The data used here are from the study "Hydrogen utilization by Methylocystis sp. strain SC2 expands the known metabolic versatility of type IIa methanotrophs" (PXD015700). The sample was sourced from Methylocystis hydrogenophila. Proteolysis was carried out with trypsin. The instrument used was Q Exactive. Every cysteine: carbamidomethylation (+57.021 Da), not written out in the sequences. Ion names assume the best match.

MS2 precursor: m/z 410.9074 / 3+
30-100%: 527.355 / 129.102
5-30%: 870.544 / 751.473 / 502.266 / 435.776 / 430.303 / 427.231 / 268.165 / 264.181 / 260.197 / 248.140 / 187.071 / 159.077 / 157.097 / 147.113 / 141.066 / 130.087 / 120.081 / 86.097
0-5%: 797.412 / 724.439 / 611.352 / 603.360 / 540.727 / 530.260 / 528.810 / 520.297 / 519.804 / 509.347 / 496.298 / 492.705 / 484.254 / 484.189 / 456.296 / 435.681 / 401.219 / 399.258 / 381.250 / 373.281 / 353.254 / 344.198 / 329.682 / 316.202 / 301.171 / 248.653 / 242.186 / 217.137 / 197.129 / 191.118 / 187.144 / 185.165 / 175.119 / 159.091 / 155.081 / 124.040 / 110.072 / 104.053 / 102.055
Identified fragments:
129.102,a2
527.355,y5
120.081,Imm-F
159.077,internal GE-CO
157.097,b2
86.097,Imm-L/I
870.544,y8-H2O
435.776,y8-H2O++
268.165,internal LPG
147.113,y1
264.181,y5++
187.071,internal GE
260.197,y2
130.087,y1-NH3
430.303,y4
155.081,internal PG
381.250,internal LPGL
528.810,y10-H2O++
102.055,Imm-E
373.281,y3
242.186,y2-H2O
187.144,y3++
Shortlist:
- GVGEFTLPGLLK 99%
Modifications: none
Calculated monoisotopic mass: 1229.7020 Da
Precursor mass error: -1.3 ppm
Intensity explained: 72%
Bonds covered: 6 of 11
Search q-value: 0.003
Observed mass: 1229.700 Da